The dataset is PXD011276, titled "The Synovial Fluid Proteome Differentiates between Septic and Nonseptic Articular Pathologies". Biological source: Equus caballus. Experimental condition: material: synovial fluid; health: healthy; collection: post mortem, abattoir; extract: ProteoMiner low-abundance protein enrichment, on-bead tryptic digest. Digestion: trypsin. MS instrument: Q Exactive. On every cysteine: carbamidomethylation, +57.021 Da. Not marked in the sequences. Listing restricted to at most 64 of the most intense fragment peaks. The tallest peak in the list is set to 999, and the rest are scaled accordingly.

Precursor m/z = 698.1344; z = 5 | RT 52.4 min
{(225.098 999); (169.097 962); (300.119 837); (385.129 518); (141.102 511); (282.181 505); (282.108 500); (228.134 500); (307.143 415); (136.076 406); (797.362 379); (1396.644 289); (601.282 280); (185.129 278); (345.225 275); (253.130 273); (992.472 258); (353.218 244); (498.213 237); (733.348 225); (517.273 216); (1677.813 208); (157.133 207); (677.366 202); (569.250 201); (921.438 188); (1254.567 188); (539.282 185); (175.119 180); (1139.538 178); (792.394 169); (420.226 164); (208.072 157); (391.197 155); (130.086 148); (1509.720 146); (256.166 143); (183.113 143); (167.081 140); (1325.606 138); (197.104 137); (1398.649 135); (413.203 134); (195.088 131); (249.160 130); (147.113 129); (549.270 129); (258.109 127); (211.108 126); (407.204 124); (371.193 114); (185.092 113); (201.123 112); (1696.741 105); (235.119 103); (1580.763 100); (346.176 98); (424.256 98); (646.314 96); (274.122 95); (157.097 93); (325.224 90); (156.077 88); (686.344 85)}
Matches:
- SHCIAEVKEDDLPSDLPALAADFAEDKEICK [0.99]
Chemical formula: C149H236N38O54S2
Error: +0.7 ppm
Intensity explained: 57%
Bonds covered: 21 of 30
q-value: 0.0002
From protein: Albumin (ALB, P35747)
Residues: 310-340
Neutral mass: 3485.636 Da
Residues whose order the peaks leave open: S1-H2, E6-V7, K8-D15
Labelled peaks:
{(225.098 999) b2+; (169.097 962) none; (300.119 837) PSD internal; (385.129 518) b3+; (141.102 511) none; (282.181 505) LPA internal; (282.108 500) PSD-H2O internal; (228.134 500) none; (307.143 415) y2+; (136.076 406) none; (797.362 379) b7+; (1396.644 289) y12+; (601.282 280) none; (185.129 278) none; (345.225 275) none; (253.130 273) none; (992.472 258) y8+; (353.218 244) PALA internal; (498.213 237) b4+; (733.348 225) none; (517.273 216) none; (1677.813 208) y15+; (157.133 207) none; (677.366 202) y5+; (569.250 201) b5+; (921.438 188) y7+; (1254.567 188) y10+; (539.282 185) PALAAD internal; (175.119 180) none; (1139.538 178) y9+; (792.394 169) y6+; (420.226 164) y3+; (208.072 157) none; (391.197 155) none; (130.086 148) y1-NH3+; (1509.720 146) y13+; (256.166 143) ALA internal; (183.113 143) none; (167.081 140) none; (1325.606 138) y11+; (197.104 137) a2+; (1398.649 135) none; (413.203 134) DLPS internal; (195.088 131) none; (249.160 130) none; (147.113 129) y1+; (549.270 129) y4+; (258.109 127) AAD internal; (211.108 126) none; (407.204 124) none; (371.193 114) LAAD internal; (185.092 113) none; (201.123 112) none; (1696.741 105) b15+; (235.119 103) none; (1580.763 100) y14+; (346.176 98) none; (424.256 98) PALAA internal; (646.314 96) none; (274.122 95) none; (157.097 93) none; (325.224 90) none; (156.077 88) none; (686.344 85) none}